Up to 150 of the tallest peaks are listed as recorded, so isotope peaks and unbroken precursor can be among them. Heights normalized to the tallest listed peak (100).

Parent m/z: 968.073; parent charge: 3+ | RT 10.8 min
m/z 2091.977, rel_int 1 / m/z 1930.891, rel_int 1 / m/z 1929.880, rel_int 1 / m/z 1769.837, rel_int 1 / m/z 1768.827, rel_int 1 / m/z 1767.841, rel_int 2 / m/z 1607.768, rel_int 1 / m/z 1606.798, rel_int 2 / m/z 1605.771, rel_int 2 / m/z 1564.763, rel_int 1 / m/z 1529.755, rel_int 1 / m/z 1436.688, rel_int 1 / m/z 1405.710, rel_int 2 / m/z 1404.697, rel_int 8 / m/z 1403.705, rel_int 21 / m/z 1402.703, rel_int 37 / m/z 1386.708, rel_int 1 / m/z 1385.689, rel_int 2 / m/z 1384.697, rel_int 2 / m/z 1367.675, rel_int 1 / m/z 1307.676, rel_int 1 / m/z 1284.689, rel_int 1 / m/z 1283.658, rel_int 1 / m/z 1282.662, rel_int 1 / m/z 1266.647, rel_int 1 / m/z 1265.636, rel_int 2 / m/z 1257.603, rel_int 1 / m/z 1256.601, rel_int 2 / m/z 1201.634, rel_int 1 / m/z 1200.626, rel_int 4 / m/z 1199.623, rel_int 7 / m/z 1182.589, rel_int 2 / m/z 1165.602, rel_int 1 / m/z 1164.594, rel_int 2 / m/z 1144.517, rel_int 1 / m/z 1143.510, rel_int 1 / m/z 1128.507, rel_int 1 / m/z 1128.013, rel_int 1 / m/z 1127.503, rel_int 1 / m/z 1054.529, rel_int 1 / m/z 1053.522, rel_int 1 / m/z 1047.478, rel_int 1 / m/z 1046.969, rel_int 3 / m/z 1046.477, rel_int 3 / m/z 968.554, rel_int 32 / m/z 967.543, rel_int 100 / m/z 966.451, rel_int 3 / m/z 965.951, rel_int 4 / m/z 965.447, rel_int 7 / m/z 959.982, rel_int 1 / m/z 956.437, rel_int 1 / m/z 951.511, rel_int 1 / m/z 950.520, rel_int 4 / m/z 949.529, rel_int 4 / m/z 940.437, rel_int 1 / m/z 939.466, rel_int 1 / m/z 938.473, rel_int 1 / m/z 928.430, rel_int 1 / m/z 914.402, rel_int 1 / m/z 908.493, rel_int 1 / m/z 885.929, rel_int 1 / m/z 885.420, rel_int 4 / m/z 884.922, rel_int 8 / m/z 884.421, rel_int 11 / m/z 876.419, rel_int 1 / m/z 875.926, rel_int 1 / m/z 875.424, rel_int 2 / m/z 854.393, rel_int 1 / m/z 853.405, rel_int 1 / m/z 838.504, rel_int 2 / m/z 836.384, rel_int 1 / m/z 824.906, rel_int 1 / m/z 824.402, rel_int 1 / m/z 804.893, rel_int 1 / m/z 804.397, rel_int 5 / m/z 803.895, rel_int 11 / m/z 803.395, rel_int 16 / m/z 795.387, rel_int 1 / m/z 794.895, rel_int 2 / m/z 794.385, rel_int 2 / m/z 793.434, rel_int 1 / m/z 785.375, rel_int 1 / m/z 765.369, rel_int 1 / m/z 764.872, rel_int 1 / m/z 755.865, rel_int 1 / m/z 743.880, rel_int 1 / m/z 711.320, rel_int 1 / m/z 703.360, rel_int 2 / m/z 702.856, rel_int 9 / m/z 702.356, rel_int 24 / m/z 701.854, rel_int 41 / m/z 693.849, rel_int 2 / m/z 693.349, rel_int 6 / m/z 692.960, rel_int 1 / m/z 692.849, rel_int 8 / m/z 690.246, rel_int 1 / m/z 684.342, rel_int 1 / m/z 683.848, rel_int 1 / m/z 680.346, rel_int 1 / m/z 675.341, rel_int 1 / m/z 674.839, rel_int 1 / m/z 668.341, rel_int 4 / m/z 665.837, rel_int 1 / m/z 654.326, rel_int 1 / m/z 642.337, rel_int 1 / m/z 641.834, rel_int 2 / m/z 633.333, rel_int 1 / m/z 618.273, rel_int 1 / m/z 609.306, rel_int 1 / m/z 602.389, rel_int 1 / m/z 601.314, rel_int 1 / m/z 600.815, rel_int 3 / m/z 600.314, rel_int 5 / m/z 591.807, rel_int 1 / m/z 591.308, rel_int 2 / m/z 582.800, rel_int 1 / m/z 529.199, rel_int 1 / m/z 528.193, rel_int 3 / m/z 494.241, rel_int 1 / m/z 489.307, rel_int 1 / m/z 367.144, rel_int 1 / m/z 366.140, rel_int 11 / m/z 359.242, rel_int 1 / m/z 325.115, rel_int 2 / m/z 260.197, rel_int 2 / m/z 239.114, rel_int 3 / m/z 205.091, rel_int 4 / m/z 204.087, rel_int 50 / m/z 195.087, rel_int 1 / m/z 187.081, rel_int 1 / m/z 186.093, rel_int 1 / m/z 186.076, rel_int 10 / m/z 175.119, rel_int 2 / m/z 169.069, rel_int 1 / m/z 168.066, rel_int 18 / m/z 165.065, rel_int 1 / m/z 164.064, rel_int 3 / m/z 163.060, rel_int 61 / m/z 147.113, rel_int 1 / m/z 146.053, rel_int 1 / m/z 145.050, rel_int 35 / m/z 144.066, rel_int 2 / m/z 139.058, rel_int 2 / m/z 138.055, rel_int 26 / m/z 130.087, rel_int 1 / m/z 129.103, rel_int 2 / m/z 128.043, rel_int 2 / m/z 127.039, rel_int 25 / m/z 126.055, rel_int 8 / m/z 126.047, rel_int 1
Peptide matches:
* HTNMN(+1702.58)LTQLK (confidence 0.90)
Explained intensity: 50%; Cleavages seen: 4 of 9; Protein's organism: Homo sapiens; Measured neutral mass: 2901.197 Da; Stretches of unproven order: H1-T2, N3-L6, T7-Q8
Identified fragments: 204.087 HexNAc, 701.854 Y1 2+, 1402.703 Y1, 138.055 HexNAc fragment, 702.356 Y1 2+ M+1, 1403.705 Y1 M+1, 168.066 HexNAc-2H2O, 803.395 Y2 2+, 884.421 Y3 2+, 803.895 Y2 2+ M+1, 366.140 HexHexNAc, 186.076 HexNAc-H2O, 702.856 Y1 2+ M+2, 884.922 Y3 2+ M+1, 1404.697 Y1 M+2, 1199.623 Y0, 965.447 Y4 2+, 804.397 Y2 2+ M+2, 600.314 Y0 2+, 885.420 Y3 2+ M+2, 965.951 Y4 2+ M+1, 205.091 HexNAc M+1, 1200.626 Y0 M+1, 239.114 b_2, 528.193 Hex2HexNAc, 966.451 Y4 2+ M+2, 1046.477 Y5 2+, 600.815 Y0 2+ M+1, 703.360 Y1 2+ M+3, 129.103 y_1-H2O, 260.197 y_2, 1605.771 Y2, 1767.841 Y3, 1405.710 Y1 M+3, 139.058 HexNAc fragment M+1, 144.066 HexNAc fragment, 147.113 y_1, 489.307 y_4, 367.144 HexHexNAc M+1, 169.069 HexNAc-2H2O M+1, 885.929 Y3 2+ M+3, 529.199 Hex2HexNAc M+1, 1930.891 Y4 M+1, 1053.522 b_9, 711.320 b_6, 1201.634 Y0 M+2, 187.081 HexNAc-H2O M+1, 2091.977 Y5, 940.437 b_8, 1929.880 Y4, 1054.529 b_9 M+1, 804.893 Y2 2+ M+3, 601.314 Y0 2+ M+2

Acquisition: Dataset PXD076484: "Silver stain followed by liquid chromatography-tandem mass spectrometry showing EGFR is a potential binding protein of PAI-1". Source species: Homo sapiens. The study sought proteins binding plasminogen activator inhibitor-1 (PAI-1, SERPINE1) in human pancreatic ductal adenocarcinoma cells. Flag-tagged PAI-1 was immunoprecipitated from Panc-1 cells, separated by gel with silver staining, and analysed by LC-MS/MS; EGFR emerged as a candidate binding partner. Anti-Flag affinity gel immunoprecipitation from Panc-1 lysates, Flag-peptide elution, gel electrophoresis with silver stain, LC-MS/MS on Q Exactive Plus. The proteins underwent trypsin digestion. Fragmentation: HCD; instrument: Q Exactive Plus.